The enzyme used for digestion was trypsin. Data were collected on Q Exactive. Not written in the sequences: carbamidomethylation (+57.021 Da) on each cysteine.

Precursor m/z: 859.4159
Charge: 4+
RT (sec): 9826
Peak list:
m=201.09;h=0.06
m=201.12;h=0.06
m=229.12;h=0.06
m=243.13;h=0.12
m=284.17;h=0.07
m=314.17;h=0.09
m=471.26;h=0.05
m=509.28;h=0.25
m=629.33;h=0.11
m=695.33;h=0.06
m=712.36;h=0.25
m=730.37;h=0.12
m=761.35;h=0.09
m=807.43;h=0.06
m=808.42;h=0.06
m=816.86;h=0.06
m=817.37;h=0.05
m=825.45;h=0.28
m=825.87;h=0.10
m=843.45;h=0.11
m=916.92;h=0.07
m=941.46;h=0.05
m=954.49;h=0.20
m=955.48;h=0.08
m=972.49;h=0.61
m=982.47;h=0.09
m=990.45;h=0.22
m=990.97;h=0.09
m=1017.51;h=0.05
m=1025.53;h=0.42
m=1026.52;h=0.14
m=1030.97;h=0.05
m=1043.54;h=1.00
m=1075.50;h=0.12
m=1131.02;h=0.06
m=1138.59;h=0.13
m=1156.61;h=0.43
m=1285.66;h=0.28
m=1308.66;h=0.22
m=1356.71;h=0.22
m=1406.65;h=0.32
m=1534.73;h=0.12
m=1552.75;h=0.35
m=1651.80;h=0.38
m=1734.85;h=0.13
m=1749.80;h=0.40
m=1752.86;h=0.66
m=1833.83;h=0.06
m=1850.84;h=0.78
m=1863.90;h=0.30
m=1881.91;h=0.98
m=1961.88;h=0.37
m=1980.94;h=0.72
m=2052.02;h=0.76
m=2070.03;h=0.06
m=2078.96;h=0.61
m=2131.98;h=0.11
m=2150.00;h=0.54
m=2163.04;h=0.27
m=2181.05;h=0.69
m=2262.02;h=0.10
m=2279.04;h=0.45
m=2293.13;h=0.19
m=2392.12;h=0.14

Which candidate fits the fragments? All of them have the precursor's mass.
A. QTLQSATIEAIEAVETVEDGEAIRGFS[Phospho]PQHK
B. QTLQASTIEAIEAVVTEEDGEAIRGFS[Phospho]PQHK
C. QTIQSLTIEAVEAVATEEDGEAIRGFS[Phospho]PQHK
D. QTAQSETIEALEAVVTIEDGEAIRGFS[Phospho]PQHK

A

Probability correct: 99%
Fragment annotation: 284.17: y2 | 509.28: y4 | 1406.65: y12 | 761.35: y13²⁺ | 825.87: y14²⁺ | 1749.80: y15 | 1850.84: y16 | 990.45: y17²⁺ | 2078.96: y18 | 2150.00: y19 | 1075.50: y19²⁺ | 2279.04: y20 | 2392.12: y21 | 471.26: b4 | 629.33: b6 | 730.37: b7 | 843.45: b8 | 972.49: b9 | 1043.54: b10 | 1156.61: b11 | 1285.66: b12 | 1356.71: b13 | 1552.75: y14-H3PO4 | 816.86: y14-H2O²⁺ | 1651.80: y15-H3PO4 | 1752.86: y16-H3PO4 | 1833.83: y16-NH3 | 916.92: y16-H2O²⁺ | 1881.91: y17-H3PO4 | 1961.88: y17-H2O | 941.46: y17-H3PO4²⁺ | 1030.97: y18-H2O²⁺ | 2052.02: y19-H3PO4 | 2131.98: y19-H2O | 2181.05: y20-H3PO4 | 2262.02: y20-NH3 | 1131.02: y20-H2O²⁺ | 712.36: b7-H2O | 825.45: b8-H2O | 954.49: b9-H2O | 955.48: b9-NH3 | 1025.53: b10-H2O | 1026.52: b10-NH3 | 201.09: int EA | 201.12: int TV | 229.12: int VE | 243.13: int IE | 314.17: int IEA